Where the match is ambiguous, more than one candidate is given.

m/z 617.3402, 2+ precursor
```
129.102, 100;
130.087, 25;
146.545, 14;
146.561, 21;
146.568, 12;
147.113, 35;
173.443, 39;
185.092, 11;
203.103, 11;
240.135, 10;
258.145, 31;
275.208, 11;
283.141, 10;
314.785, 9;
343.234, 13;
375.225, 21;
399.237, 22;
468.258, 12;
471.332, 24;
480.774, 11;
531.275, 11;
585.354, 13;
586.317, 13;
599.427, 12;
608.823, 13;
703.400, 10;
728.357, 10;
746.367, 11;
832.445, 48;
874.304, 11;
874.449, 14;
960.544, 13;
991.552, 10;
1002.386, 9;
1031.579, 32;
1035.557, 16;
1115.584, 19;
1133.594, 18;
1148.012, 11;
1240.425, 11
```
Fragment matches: y1 at 147.113, y3 at 375.225, y6 at 703.400, y7 at 832.445, y8 at 960.544, y8^2+ at 480.774, y9 at 1031.579, b2 at 203.103, b5 at 531.275, b7 at 746.367, y1-18 at 129.102, y1-17 at 130.087, y2-18 at 258.145, y10-17 at 1115.584, b2-18 at 185.092, b7-18 at 728.357, precursor-17^2+ at 608.823
First choice: TTAKEQSIVEK - 0.99
Modifications: none | Calculated monoisotopic mass: 1232.6612 Da | Intensity explained: 55% | Taxon: Homo sapiens

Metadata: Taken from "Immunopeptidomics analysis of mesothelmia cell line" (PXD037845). The material is from Homo sapiens. Digestion: none; peptides measured without protease treatment. MS instrument: Orbitrap Fusion.